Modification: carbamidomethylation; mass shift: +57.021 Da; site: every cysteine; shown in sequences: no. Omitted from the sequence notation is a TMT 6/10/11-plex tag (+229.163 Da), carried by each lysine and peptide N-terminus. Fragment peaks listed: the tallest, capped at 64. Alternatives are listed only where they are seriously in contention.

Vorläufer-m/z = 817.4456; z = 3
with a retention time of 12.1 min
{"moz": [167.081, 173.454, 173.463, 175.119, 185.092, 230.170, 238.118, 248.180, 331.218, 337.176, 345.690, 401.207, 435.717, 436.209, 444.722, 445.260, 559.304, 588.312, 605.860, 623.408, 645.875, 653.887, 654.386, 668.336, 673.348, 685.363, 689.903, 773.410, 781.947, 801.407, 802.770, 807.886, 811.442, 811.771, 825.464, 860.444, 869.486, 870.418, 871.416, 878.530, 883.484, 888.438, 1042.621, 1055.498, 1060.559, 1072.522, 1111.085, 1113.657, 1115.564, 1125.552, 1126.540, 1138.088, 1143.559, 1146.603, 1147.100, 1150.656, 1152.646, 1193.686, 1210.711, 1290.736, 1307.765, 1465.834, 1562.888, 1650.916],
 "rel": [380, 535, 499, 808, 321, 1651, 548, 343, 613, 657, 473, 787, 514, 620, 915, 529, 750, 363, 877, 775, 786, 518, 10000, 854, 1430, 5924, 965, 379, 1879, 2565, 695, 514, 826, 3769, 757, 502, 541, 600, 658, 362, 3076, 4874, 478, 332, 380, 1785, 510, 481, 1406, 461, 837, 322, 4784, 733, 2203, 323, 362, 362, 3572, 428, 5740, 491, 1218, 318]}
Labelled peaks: 175.119: y1 | 588.312: y5 | 685.363: y6 | 1042.621: y7 | 1113.657: y8 | 1210.711: y9 | 605.860: y9++ | 1307.765: y10 | 654.386: y10++ | 689.903: y11++ | 1465.834: y12 | 1562.888: y13 | 781.947: y13++ | 825.464: y14++ | 1060.559: y18++ | 331.218: b1 | 445.260: b2 | 559.304: b3 | 673.348: b4 | 801.407: b5 | 888.438: b6 | 1072.522: b8 | 1143.559: b9 | 883.484: b13++ | 668.336: y6-NH3 | 1193.686: y9-NH3 | 1290.736: y10-NH3 | 645.875: y10-NH3++ | 871.416: b6-NH3 | 1055.498: b8-NH3 | 1125.552: b9-H2O | 1126.540: b9-NH3 | 773.410: a5 | 860.444: a6 | 1115.564: a9 | 811.442: precursor-H2O+++ | 811.771: precursor-NH3+++ | 167.081: internal SP-H2O | 185.092: internal SP | 623.408: internal PPAK | 230.170: intact tag
Rank 1: TNNNQSPSAPPAKPPSTQR (almost certain, 99%)
Elemental formula: C98[13C]8H174N30[15N]2O34
Mass error: +2.9 ppm
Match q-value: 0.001
Species: Homo sapiens
Cleavage: one end was not made by the enzyme

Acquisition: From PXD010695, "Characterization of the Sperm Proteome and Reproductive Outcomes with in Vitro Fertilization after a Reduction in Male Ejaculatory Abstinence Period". In terms of species, the sample is from Homo sapiens. Sample conditions: material: sperm from semen; clinical group: normal. Proteins were digested with trypsin. MS/MS on Orbitrap Fusion, fragmentation by HCD.